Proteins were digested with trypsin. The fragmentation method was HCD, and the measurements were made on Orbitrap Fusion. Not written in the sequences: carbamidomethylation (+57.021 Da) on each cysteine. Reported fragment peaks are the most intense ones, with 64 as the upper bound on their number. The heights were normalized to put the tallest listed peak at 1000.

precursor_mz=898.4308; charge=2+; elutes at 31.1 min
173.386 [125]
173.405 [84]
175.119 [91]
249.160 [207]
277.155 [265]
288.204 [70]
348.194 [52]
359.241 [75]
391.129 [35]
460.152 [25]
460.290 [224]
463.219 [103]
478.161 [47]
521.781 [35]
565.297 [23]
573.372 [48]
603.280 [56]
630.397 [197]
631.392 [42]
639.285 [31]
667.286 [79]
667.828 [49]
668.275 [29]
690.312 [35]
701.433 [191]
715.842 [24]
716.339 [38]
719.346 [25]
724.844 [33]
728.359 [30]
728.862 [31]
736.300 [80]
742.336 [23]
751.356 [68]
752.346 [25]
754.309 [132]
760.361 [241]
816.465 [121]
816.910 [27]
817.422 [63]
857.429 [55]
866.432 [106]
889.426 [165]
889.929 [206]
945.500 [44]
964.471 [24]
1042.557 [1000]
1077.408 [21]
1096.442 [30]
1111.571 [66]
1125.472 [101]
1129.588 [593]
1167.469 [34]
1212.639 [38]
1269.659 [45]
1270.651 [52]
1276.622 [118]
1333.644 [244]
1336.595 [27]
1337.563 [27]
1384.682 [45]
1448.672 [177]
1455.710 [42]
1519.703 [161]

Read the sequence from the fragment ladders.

Precursor m/z 898.4308, charge 2+, neutral mass 1794.847 Da.

y series | from C-terminus | start H2O + H+ (19.018):
y1 175.119: +156.101 = R
y2 288.204: +113.085 = L/I
y3 359.241: +71.037 = A
y4 460.290: +101.049 = T
y5 573.372: +113.082 = L/I
y6 630.397: +57.025 = G
y7 701.433: +71.036 = A
y8 816.465: +115.032 = D
y9 945.500: +129.035 = E
y10 1042.557: +97.057 = P
y11 1129.588: +87.031 = S
y12 1276.622: +147.034 = M(+15.99)
y13 1333.644: +57.022 = G
y14 1448.672: +115.028 = D
y15 1519.703: +71.031 = A
From the final y ion to the full peptide (MH+): 276.15 = a gap that fits L/I + Y (order open)

b ladder, starting at 1.007 for a proton, read from the N-terminus:
b2 277.155: +276.148 = a gap that fits L/I + Y (order open)
b3 348.194: +71.039 = A
b4 463.219: +115.025 = D
b(n) 754.309: +291.090 = a gap that fits C(+57.02) + M (order open)

From these steps alone: <276.148>ADGM(+15.99)SPEDAGLTALR. Leu and Ile weigh the same, so both are written L.

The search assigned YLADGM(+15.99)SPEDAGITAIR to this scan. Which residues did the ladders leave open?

- YL: calculated 276.147, observed 276.148
Peptide mass: 1794.846 Da (calculated).

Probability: 99%
Assignments: 175.119 -> y1+, 288.204 -> y2+, 359.241 -> y3+, 460.290 -> y4+, 573.372 -> y5+, 630.397 -> y6+, 701.433 -> y7+, 816.465 -> y8+, 945.500 -> y9+, 1042.557 -> y10+, 521.781 -> y10++, 1129.588 -> y11+, 565.297 -> y11++, 1276.622 -> y12+, 1333.644 -> y13+, 1448.672 -> y14+, 724.844 -> y14++, 1519.703 -> y15+, 760.361 -> y15++, 816.910 -> y16++, 277.155 -> b2+, 348.194 -> b3+, 463.219 -> b4+, 754.309 -> b7+, 1111.571 -> y11-H2O+, 1384.682 -> y14-CH4SO+, 715.842 -> y14-H2O++, 1455.710 -> y15-CH4SO+, 728.359 -> y15-CH4SO++, 751.356 -> y15-H2O++, 603.280 -> b6-CH4SO+, 690.312 -> b7-CH4SO+, 736.300 -> b7-H2O+, 249.160 -> a2+, 866.432 -> precursor-CH4SO++, 889.426 -> precursor-H2O++, 889.929 -> precursor-NH3++, 391.129 -> internal ADGM(+15.99), 716.339 -> y14-H2O++ M+1, 728.862 -> y15-CH4SO++ M+1